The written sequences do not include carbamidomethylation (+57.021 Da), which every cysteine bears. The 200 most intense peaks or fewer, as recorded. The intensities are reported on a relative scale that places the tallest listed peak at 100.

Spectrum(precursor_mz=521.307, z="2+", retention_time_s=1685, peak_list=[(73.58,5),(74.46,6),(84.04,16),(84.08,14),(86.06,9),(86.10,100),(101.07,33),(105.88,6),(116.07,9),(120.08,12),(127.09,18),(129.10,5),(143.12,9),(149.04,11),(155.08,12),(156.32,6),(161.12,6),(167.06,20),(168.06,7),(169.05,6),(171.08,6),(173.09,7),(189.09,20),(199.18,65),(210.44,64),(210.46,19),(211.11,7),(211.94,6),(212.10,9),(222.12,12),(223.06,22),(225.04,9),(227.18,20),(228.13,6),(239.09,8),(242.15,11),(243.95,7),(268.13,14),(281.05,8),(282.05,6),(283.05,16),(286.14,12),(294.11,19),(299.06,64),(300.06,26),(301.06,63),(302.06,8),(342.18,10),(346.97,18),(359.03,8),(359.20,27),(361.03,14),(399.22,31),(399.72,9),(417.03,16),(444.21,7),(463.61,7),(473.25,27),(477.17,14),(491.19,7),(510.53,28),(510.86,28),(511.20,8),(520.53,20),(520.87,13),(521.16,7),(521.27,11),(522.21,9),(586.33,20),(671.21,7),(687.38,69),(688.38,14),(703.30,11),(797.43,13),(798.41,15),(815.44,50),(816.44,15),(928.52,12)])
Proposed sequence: ILQTINPSR
Posterior probability: 0.99
Next best: n/a
Chemical formula: C45H80N14O14 | Monoisotopic mass: 1040.5978 Da | Bonds covered: 6 of 8 | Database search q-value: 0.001 | Source protein: Peptidase S9 prolyl oligopeptidase catalytic domain-containing protein (DDB_G0283989, Q54QE3) | Residues: 612-620 | Organism: Dictyostelium discoideum | Measured neutral mass: 1040.599 Da | Order not fixed by the main ion series: P7-R9
Peak identities:
86.10	immonium L/I
687.38	y6
199.18	a2
815.44	y7
101.07	immonium Q
399.22	y7-H2O²⁺
473.25	y4
359.20	y3
227.18	b2
586.33	y5
84.04	immonium Q-NH3
798.41	y7-NH3
816.44	y7+i
688.38	y6+i
797.43	y7-H2O
928.52	y8
342.18	y3-NH3
399.72	y7-H2O²⁺+i

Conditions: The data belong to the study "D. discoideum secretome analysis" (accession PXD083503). This one is from Dictyostelium discoideum. The study asks which proteins starved Dictyostelium discoideum amoebae secrete, to list candidate bacteriolytic effectors acting against Pseudomonas aeruginosa. Secreted proteins from a cell-free supernatant of starved cells were identified by LC-MS/MS in a single run. The sample: material: culture supernatant (secretome); treatment: starvation; time: 6 h; medium: phosphate buffer-sorbitol with 100 µM CaCl2. Protease for the digest: trypsin. Tandem mass spectra were obtained on Q Exactive.